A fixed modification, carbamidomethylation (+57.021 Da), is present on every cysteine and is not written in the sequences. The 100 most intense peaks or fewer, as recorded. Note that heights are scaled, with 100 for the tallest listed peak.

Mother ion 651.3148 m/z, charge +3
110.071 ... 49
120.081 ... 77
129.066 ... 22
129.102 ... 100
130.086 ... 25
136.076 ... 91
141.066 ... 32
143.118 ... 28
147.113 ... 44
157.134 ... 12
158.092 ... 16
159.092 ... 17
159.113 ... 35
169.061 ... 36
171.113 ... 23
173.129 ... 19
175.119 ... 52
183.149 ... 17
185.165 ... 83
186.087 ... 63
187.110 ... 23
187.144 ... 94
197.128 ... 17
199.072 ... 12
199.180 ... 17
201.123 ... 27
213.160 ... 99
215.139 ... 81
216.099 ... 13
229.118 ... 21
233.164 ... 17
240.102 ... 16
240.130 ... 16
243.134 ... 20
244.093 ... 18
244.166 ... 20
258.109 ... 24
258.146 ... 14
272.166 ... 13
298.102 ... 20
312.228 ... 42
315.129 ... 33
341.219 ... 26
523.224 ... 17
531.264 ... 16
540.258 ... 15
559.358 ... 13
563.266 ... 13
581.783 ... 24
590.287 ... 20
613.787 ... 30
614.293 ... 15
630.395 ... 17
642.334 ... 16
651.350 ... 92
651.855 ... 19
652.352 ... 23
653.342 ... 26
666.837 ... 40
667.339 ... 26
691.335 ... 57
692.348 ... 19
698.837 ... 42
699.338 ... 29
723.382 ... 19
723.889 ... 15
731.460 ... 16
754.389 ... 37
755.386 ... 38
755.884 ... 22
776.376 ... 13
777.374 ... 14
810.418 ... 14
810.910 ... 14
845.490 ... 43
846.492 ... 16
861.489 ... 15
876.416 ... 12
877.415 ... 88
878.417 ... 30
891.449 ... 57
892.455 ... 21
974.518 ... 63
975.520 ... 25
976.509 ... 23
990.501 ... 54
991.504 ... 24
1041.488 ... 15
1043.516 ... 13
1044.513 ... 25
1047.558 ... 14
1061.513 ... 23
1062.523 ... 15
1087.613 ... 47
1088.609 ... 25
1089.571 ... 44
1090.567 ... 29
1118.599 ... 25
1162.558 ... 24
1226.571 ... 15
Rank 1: ANEQLGLTSM(+15.99)HTLW(+31.99)FR
Match confidence: 90%
Elemental formula: C85H130N24O27S
Theoretical neutral mass: 1950.9258 Da
Intensity explained: 31%
Bond coverage: 11 of 15
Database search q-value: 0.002
Protein's organism: Homo sapiens
Neutral mass: 1950.923 Da
Order not shown by the fragments: A1-N2, G6-L7, S9-M10, W14-F15
Peaks accounted for:
- imm(H), 110.07
- imm(F), 120.08
- a2, 158.09
- imm(W), 159.09
- b2-NH3, 169.06
- y1, 175.12
- b2, 186.09
- b3-NH3, 298.10
- b3, 315.13
- y3-NH3, 523.22
- y8-CH4SO²⁺, 531.26
- y3, 540.26
- y8²⁺, 563.27
- y9-CH4SO²⁺, 581.78
- y9²⁺, 613.79
- y9²⁺ isotope, 614.29
- y4, 653.34
- y11-CH4SO²⁺, 666.84
- y11-CH4SO²⁺ isotope, 667.34
- y11²⁺, 698.84
- y11²⁺ isotope, 699.34
- y12-CH4SO²⁺, 723.38
- y12-CH4SO²⁺ isotope, 723.89
- y5, 754.39
- y12²⁺, 755.39
- y12²⁺ isotope, 755.88
- y13-H2O²⁺, 810.42
- y13-NH3²⁺, 810.91
- y6, 891.45
- y6 isotope, 892.46
- b10, 1061.51
- b10 isotope, 1062.52
- y9, 1226.57

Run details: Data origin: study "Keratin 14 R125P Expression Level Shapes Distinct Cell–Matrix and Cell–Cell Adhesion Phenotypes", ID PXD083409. This one is from Homo sapiens. Sample conditions: material: integrin adhesion complexes from keratinocytes; time: 72 h culture; extract: DTBP-crosslinked integrin adhesion complex isolation, in-gel trypsin digestion. The protease here was trypsin. MS instrument: Q Exactive HF.